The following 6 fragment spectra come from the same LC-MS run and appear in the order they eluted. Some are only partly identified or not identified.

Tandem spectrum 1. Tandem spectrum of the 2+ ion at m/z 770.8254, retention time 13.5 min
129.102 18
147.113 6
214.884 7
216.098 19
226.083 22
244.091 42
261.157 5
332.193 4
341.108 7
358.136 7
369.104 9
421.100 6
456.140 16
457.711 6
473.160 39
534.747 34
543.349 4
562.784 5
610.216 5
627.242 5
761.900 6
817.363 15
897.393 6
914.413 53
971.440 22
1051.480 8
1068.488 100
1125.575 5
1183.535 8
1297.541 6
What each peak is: y(1)-H2O = 129.102, y(1) = 147.113, a(2) = 216.098, b(2)-H2O = 226.083, b(2) = 244.091, y(2) = 261.157, y(3) = 332.193, b(3)-NH3 = 341.108, b(3) = 358.136, b(4)-NH3 = 456.140, y(8)++ = 457.711, b(4) = 473.160, y(10)++ = 534.747, b(6)-NH3 = 610.216, b(6) = 627.242, y(7) = 817.363, y(8)-NH3 = 897.393, y(8) = 914.413, y(9) = 971.440, y(10) = 1068.488, y(12) = 1297.541
Best candidate: NENDPGPPC[+57.0215]NNANK - confident, 99%
Precursor mass error: -0.6 ppm; Share of listed intensity explained: 88%; Residues the ladder does not order: N1-E2, P8-N11

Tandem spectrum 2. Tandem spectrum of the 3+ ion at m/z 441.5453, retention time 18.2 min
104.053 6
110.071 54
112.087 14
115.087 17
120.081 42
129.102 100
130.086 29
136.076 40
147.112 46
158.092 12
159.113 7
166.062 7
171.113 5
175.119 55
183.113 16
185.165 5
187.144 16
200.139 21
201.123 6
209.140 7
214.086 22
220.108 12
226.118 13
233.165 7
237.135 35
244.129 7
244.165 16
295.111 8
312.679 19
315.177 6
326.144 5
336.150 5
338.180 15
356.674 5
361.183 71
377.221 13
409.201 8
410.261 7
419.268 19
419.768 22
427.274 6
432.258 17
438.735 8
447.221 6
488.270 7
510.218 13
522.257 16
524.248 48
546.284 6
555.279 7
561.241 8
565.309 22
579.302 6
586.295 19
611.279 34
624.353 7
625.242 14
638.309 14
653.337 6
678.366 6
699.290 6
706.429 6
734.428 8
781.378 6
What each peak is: M immonium = 104.053, H immonium = 110.071, R-NH3 immonium = 112.087, Y immonium = 136.076, y(1)-NH3 = 158.092, y(1) = 175.119, a(2) = 209.140, b(2) = 237.135, b(3) = 338.180, b(6)++ = 356.674, y(3) = 361.183, y(4) = 524.248, b(5) = 565.309, y(5) = 611.279
Best candidate: VHTINM[+15.9949]SYGER - confident, 99%
Precursor mass error: +4.2 ppm; Share of listed intensity explained: 37%; Residues the ladder does not order: V1-H2, I4-N5, G9-E10

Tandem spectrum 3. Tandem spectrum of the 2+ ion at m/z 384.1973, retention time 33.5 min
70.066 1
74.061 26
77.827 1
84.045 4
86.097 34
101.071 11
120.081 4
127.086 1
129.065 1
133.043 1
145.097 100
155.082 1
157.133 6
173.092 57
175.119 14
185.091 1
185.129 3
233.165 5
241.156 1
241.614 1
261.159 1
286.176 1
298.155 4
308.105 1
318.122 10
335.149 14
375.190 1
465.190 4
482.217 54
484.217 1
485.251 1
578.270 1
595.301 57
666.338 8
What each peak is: nothing assigned
Best candidate: unidentified

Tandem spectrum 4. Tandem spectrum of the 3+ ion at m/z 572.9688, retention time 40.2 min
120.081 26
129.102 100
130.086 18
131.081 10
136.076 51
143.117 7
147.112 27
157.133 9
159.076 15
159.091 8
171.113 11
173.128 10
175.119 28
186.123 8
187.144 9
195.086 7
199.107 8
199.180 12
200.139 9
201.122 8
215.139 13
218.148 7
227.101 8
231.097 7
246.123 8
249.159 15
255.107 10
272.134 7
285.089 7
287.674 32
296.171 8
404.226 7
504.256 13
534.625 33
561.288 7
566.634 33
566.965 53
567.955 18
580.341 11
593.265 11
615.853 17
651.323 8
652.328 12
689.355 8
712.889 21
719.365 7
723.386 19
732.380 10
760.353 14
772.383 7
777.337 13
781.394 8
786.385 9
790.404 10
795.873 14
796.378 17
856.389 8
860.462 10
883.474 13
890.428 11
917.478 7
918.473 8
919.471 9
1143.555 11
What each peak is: F immonium = 120.081, Y immonium = 136.076, y(1) = 175.119, b(2)-NH3 = 255.107, b(2) = 272.134, y(5)++ = 287.674, y(13)+++ = 534.625, prec-H2O+++ = 566.965, y(12)++ = 723.386, b(9) = 1143.555
Best candidate: DRPHLFYVDSVGRR - tentative, 60%

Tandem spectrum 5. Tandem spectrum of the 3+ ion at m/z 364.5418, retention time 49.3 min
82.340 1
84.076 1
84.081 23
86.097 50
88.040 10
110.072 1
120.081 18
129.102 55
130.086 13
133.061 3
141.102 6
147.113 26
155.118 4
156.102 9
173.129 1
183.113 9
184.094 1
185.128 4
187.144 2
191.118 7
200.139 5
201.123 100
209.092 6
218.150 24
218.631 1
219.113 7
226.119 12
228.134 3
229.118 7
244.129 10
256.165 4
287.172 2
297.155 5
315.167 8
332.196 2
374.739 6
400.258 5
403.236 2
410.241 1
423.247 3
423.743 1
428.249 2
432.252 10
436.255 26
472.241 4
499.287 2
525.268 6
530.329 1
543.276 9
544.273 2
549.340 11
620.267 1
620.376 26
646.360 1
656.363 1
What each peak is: K-NH3 immonium = 84.081, L/I immonium = 86.097, a(1) = 88.040, F immonium = 120.081, y(1)-H2O = 129.102, y(1)-NH3 = 130.086, y(1) = 147.113, y(3)++ = 183.113, int AL = 185.128, int AF-CO = 191.118, y(2)-H2O = 200.139, a(2) = 201.123, y(2) = 218.150, y(4)++ = 218.631, int AF = 219.113, b(2) = 229.118, int DK = 244.129, int ALA = 256.165, int DKA = 315.167, int LAF = 332.196, y(7)++ = 374.739, int ALAF = 403.236, y(8)-H2O++ = 423.247, y(8)-NH3++ = 423.743, int IDKA = 428.249, y(8)++ = 432.252, y(4) = 436.255, b(4) = 472.241, b(5)-H2O = 525.268, b(5) = 543.276, y(5) = 549.340, y(6) = 620.376, b(6) = 656.363
Best candidate: DIDKALAFAK - confident, 99%
Precursor mass error: +1.2 ppm; Share of listed intensity explained: 87%; Residues the ladder does not order: D1-I2

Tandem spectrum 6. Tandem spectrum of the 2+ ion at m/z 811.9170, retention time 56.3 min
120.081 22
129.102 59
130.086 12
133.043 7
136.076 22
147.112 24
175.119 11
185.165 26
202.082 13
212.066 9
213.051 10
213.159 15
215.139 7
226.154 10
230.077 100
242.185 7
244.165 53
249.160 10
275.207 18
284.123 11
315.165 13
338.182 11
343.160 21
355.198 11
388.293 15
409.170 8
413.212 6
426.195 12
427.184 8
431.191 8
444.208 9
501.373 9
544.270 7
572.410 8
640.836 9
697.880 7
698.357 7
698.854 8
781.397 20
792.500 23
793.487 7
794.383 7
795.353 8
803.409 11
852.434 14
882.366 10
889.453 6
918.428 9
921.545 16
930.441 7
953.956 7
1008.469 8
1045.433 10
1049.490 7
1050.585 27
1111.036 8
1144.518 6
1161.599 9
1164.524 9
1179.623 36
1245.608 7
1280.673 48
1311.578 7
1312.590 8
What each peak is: y(1)-H2O = 129.102, y(1)-NH3 = 130.086, Y immonium = 136.076, y(1) = 147.112, a(2) = 202.082, b(2)-H2O = 212.066, b(2)-NH3 = 213.051, int LT = 215.139, b(2) = 230.077, int LK = 242.185, y(2) = 275.207, a(3) = 315.165, b(3) = 343.160, y(3) = 388.293, b(4)-H2O = 426.195, b(4)-NH3 = 427.184, b(4) = 444.208, y(4) = 501.373, y(5) = 572.410, y(11)++ = 640.836, y(7) = 792.500, prec-NH3++ = 803.409, y(8) = 921.545, y(9) = 1050.585, y(10)-H2O = 1161.599, y(10) = 1179.623, y(11) = 1280.673
Best candidate: DNLTEEEGYALLKK - confident, 99%
Precursor mass error: -0.3 ppm; Share of listed intensity explained: 58%; Residues the ladder does not order: D1-N2, G8-Y9

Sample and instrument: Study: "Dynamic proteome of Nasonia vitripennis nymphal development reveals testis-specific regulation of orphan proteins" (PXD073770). The sample was obtained from Nasonia vitripennis. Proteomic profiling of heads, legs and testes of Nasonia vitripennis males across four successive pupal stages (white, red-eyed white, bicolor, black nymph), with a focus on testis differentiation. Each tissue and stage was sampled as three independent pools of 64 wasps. Digest: trypsin. Instrument of acquisition: Q Exactive HF.